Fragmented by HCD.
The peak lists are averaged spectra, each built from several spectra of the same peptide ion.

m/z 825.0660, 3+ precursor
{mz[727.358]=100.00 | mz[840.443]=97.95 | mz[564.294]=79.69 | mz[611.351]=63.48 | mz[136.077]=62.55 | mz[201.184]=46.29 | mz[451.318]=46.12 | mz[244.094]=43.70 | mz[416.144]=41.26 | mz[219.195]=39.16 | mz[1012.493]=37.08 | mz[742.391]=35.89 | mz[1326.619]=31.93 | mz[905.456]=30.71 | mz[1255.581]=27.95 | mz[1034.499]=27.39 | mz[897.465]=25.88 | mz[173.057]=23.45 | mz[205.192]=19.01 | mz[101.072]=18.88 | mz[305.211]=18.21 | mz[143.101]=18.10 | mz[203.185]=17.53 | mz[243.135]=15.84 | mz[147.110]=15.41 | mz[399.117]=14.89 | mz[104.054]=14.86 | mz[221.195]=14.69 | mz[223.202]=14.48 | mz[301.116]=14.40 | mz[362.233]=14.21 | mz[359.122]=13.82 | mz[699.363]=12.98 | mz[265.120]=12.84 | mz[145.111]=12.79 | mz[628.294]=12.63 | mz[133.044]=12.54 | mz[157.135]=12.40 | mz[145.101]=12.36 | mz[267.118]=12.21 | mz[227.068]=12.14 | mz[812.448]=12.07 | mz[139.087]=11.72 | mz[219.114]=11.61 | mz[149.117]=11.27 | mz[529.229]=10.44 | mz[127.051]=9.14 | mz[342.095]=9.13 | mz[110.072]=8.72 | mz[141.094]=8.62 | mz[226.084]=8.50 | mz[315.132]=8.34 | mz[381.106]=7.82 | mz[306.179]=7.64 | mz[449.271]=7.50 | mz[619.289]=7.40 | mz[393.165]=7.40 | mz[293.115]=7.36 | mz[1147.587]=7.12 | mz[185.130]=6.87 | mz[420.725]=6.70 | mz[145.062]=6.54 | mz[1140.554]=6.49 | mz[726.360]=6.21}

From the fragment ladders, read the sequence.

At charge 3+, a precursor m/z of 825.0660 gives a neutral mass of 2472.176 Da.

y ladder (C-terminus first), start = water + proton (19.018):
y1 451.318: +432.300 = K(+304.21)
y 611.351: +160.033 = possibly C + G
y 742.391: +131.040 = M
y 905.456: +163.065 = Y
y 1034.499: +129.043 = E
y 1147.587: +113.088 = L/I
The gap from the last y ion to the whole peptide (MH+) is 1325.60, which corresponds to an open gap

b series | from N-terminus | start H+ (1.007):
b1 362.233: +361.226 = G with the terminal +304.21
b2 449.271: +87.038 = S
b3 564.294: +115.023 = D
b4 727.358: +163.064 = Y
b5 840.443: +113.085 = L/I
b6 897.465: +57.022 = G
b7 1012.493: +115.028 = D
b8 1140.554: +128.061 = Q
b9 1255.581: +115.027 = D
b10 1326.619: +71.038 = A

Combined: (itraq8)-GSDYLGDQDALEYM<gap 160.033>K(itraq8). These steps give only the mass of each gap. I and L are not distinguished.

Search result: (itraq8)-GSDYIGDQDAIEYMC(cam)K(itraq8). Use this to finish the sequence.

Gap 160.033 -> C(cam) (160.031)
Its calculated mass is 2472.176 Da, and the precursor gives 2472.176.

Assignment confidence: secure
Interpreted peaks:
imm(Q)	101.07
imm(M)	104.05
imm(C(cam))	133.04
imm(Y)	136.08
internal-GD-CO	145.06
internal-AI-CO	157.14
internal-GD	173.06
internal-AI	185.13
internal-IE	243.14
internal-DQ	244.09
internal-EY-CO	265.12
internal-EY	293.12
internal-GDQ	301.12
intact tag	305.21
y2²⁺	306.18
internal-QDA	315.13
internal-DQD	359.12
b1	362.23
internal-GDQD	416.14
b2	449.27
y1	451.32
b3	564.29
y2	611.35
a4	699.36
b4	727.36
y3	742.39
a5	812.45
b5	840.44
b6	897.47
y4	905.46
b7	1012.49
y5	1034.50
b8	1140.55
y6	1147.59
b9	1255.58
b10	1326.62